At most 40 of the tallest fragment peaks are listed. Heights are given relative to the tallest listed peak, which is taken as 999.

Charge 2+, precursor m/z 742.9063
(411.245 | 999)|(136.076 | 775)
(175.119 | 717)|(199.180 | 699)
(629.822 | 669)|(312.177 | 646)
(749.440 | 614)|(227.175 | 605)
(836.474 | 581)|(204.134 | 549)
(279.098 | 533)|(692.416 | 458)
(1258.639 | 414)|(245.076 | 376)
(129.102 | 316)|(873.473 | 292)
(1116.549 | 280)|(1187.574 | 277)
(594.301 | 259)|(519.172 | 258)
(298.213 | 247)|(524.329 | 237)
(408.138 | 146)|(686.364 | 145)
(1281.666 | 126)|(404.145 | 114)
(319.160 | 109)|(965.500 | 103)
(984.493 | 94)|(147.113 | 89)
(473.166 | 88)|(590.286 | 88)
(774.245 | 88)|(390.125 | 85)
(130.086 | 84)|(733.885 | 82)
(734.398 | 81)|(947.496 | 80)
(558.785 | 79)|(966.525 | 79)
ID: LLAANEGIIRDDGK (very strong, 99%)
Modified residues: none | Formula: C63H109N19O22 | Calculated monoisotopic mass: 1483.7995 Da | Share of listed intensity explained: 42% | Backbone bonds with an ion: 9 of 13 | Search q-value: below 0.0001 | Protein match: Fumarylacetoacetase (TRIADDRAFT_49733, B3RHY9) | Location: 88-101
Peak annotations:
ion	m/z
y1	147.11
y2	204.13
y3	319.16
y5	590.29
y8	873.47
y10	1116.55
y10²⁺	558.79
y11²⁺	594.30
y12	1258.64
y12²⁺	629.82
y13²⁺	686.36
b2	227.18
b3	298.21
b12	1281.67
y1-H2O	129.10
y1-NH3	130.09
y9-H2O	984.49
a2	199.18
prec-NH3²⁺	734.40

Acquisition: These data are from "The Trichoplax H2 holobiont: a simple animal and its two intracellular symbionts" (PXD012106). The biological source of the sample is Trichoplax sp. H2. Sample details: material: whole animals. Digestion: trypsin. Data were collected with HCD fragmentation on Q Exactive.